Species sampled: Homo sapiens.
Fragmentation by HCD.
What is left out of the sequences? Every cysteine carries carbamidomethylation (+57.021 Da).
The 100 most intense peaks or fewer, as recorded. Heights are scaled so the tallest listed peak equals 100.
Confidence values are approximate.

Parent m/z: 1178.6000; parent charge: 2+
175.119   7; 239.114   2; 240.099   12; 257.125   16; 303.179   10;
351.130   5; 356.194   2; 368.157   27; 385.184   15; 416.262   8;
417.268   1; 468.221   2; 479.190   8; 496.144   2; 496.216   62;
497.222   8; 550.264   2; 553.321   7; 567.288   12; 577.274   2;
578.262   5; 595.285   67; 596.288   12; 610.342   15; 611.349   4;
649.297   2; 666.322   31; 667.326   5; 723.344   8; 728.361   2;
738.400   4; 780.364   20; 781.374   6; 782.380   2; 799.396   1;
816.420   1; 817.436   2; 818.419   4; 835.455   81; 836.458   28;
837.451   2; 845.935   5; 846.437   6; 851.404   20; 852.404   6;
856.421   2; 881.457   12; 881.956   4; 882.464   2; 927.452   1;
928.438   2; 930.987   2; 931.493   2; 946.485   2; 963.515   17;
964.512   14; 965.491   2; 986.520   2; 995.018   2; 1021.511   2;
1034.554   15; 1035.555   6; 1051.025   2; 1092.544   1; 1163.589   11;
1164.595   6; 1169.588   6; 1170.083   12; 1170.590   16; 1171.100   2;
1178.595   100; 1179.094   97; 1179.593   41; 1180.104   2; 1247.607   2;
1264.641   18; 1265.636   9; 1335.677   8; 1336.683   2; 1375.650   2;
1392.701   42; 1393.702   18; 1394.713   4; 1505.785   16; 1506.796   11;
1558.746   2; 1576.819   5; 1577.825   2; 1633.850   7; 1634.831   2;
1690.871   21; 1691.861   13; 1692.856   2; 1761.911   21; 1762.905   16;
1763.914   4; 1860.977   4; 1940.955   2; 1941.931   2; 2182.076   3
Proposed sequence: [-17.0265]-QQQQVAGGALGATEAQPQGHLQR
Probability correct: 99%
Modifications: cyclisation to pyroglutamate on the N-terminus
Calculated monoisotopic mass: 2355.1680 Da
Mass error: +7.4 ppm
Cleavages seen: 21 of 22
Protein's organism: Homo sapiens
Order not shown by the fragments: Q1-Q2
Peak identities:
175.119  y1
303.179  y2
416.262  y3
553.321  y4
610.342  y5
738.400  y6
835.455  y7
963.515  y8
1034.554  y9
1163.589  y10
1264.641  y11
1335.677  y12
1392.701  y13
1505.785  y14
1576.819  y15
1633.850  y16
1690.871  y17
845.935  y17(2+)
1761.911  y18
881.457  y18(2+)
1860.977  y19
930.987  y19(2+)
995.018  y20(2+)
240.099  b2
368.157  b3
496.216  b4
595.285  b5
666.322  b6
723.344  b7
780.364  b8
851.404  b9
1021.511  b11
1092.544  b12
2182.076  b22
818.419  y7-17
1247.607  y11-17
351.130  b3-17
479.190  b4-17
577.274  b5-18
578.262  b5-17
649.297  b6-17
946.485  b10-18
1375.650  b15-18
468.221  a4
567.288  a5
1169.588  parent-18(2+)
1170.083  parent-17(2+)
1178.595  parent(2+)
257.125  int. QQ
356.194  int. QQV
385.184  int. QQQ
417.268  y3 13C
497.222  b4 13C
596.288  b5 13C
611.349  y5 13C
667.326  b6 13C
781.374  b8 13C
782.380  b8 13C2
836.458  y7 13C
846.437  y17(2+) 13C
852.404  b9 13C
881.956  y18(2+) 13C
882.464  y18(2+) 13C2
931.493  y19(2+) 13C
964.512  y8 13C
1035.555  y9 13C
1164.595  y10 13C
1170.590  parent-17(2+) 13C
1171.100  parent-17(2+) 13C2
1179.094  parent(2+) 13C
1179.593  parent(2+) 13C2
1180.104  parent(2+) 13C3
1265.636  y11 13C
1336.683  y12 13C
1393.702  y13 13C
1394.713  y13 13C2
1506.796  y14 13C
1577.825  y15 13C
1691.861  y17 13C
1692.856  y17 13C2
1762.905  y18 13C
1763.914  y18 13C2